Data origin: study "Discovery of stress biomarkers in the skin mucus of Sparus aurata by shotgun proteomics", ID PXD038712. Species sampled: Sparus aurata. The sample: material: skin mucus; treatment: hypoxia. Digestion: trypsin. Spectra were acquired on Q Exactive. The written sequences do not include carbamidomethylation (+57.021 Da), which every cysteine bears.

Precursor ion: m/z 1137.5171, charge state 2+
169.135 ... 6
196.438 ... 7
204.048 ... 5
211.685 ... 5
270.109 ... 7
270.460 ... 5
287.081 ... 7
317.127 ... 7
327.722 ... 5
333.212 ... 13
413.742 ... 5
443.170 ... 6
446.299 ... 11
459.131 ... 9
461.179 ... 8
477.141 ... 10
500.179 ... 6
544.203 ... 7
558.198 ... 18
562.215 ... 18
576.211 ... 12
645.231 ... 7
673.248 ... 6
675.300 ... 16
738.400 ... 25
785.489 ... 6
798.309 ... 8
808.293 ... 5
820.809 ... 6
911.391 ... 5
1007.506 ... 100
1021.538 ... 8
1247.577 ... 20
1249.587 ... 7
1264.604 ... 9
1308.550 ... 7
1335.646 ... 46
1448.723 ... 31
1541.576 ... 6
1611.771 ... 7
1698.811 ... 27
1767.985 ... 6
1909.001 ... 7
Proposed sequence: DGSCGVSYIAQEPGDYEISVK (prob. 99%)
PTMs: only the fixed ones; Calculated monoisotopic mass: 2273.0158 Da; Mass error: +1.7 ppm; Matched intensity: 74%; Backbone bonds with an ion: 10 of 20; Taxon: Sparus aurata; Neutral mass: 2273.020 Da
Identified fragments:
y9	1007.506
y12	1335.646
y13	1448.723
y15	1698.811
y6	738.400
y11-NH3	1247.577
b6-H2O	558.198
internal-PGDYE	562.215
internal-PGDYEI	675.300
y3	333.212
b6	576.211
y4	446.299
b5	477.141
b5-H2O	459.131
y11	1264.604
b7-H2O	645.231
internal-PGD	270.109
internal-CGV	317.127
y14	1611.771
b8-H2O	808.293